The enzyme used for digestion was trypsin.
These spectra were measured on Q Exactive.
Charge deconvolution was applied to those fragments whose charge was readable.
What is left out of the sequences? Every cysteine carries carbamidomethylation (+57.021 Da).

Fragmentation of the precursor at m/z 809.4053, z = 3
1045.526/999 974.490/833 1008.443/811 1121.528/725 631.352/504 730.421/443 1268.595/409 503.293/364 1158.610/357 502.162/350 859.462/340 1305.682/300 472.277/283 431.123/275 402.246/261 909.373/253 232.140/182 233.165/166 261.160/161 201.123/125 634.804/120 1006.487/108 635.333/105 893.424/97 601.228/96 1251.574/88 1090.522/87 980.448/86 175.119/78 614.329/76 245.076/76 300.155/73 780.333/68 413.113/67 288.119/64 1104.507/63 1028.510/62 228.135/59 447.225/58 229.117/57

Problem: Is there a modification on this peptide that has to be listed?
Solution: No reportable modification.

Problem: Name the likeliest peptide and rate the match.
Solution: DLCDKYNVLFIADEVQTGLGR 99%

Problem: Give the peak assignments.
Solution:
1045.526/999 [y10+] 974.490/833 [y9+] 1008.443/811 [b8+] 1121.528/725 [b9+] 631.352/504 [y6+] 730.421/443 [y7+] 1268.595/409 [b10+] 503.293/364 [y5+] 1158.610/357 [y11+] 502.162/350 [?] 859.462/340 [y8+] 1305.682/300 [y12+] 472.277/283 [?] 431.123/275 [?] 402.246/261 [y4+] 909.373/253 [b7+] 232.140/182 [y2+] 233.165/166 [int(LF-CO)] 261.160/161 [int(LF)] 201.123/125 [a2+] 634.804/120 [b10++] 1006.487/108 [?] 635.333/105 [?] 893.424/97 [?] 601.228/96 [?] 1251.574/88 [b10-NH3+] 1090.522/87 [?] 980.448/86 [a8+] 175.119/78 [y1+] 614.329/76 [y6-NH3+] 245.076/76 [int(DE)] 300.155/73 [int(IAD)] 780.333/68 [?] 413.113/67 [?] 288.119/64 [?] 1104.507/63 [b9-NH3+] 1028.510/62 [?] 228.135/59 [int(VQ)] 447.225/58 [int(FIAD)] 229.117/57 [b2+]

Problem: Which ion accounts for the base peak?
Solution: m/z: 1045.526 | Ion: y10+ | Description: the last 10 residues (ADEVQTGLGR), charge 1+

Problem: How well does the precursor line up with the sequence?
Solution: Expected m/z 809.4055; deviation -0.3 ppm.

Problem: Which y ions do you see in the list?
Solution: y1, y2, y4, y5, y6, y7, y8, y9, y10, y11 and y12.